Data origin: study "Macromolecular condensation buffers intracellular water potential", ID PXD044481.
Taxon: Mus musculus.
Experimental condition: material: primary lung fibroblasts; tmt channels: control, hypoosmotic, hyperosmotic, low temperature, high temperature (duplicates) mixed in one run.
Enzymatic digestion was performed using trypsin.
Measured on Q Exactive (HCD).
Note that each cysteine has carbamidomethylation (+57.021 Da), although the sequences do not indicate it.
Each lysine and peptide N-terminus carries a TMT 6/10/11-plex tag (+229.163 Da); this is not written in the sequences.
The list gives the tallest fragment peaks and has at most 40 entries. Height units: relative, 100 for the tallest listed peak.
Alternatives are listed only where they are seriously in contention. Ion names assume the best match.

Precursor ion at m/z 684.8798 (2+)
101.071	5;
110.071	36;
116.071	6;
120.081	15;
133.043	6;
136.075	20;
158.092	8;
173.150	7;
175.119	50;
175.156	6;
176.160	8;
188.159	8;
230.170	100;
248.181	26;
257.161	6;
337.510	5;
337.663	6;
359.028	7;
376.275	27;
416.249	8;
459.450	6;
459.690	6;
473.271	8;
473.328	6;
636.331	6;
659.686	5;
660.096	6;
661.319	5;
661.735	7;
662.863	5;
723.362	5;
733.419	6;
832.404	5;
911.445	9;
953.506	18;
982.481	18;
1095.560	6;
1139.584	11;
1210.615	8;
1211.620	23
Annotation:
y1: 175.12
y7: 733.42
y9: 953.51
b1: 416.25
b2: 473.27
b3: 636.33
b4: 723.36
b6: 911.45
b7: 982.48
b8: 1095.56
y1-NH3: 158.09
y2-NH3: 257.16
Imm-Y: 136.08
whole tag: 230.17
Rank 1: WGYSSTAIVR [firm, 99%]
Modifications: only the fixed ones | Explained intensity: 50% | Backbone bonds with an ion: 8 of 9 | Organism: Mus musculus | Measured neutral mass: 1367.745 Da